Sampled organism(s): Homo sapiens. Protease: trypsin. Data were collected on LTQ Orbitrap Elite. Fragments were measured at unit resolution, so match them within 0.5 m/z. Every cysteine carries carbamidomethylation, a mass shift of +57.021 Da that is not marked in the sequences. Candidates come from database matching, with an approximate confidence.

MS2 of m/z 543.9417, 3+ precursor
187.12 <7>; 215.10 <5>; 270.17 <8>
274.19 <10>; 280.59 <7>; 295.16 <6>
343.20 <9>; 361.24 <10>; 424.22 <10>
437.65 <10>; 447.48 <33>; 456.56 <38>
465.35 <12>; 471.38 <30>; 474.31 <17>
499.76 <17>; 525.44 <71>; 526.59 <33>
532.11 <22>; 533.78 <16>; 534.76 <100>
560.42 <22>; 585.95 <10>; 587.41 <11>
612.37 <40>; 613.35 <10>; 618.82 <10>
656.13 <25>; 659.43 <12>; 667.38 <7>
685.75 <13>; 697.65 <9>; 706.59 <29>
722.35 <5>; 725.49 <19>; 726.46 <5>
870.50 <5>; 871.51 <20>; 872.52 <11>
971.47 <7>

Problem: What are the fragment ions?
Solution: {"447.48": "y3 +HER(+6.02)", "560.42": "y4 +L", "280.59": "y4++", "659.43": "y5 +V", "587.41": "y9++", "656.13": "y10++ +H", "437.65": "y10+++", "706.59": "y11++ +T", "471.38": "y11+++", "971.47": "b8", "725.49": "b12++", "697.65": "y11-H2O++"}

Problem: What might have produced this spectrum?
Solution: AFTHYSTYVLHER(+6.02)
Est. probability: 99%

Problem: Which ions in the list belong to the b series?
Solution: b8 and b12.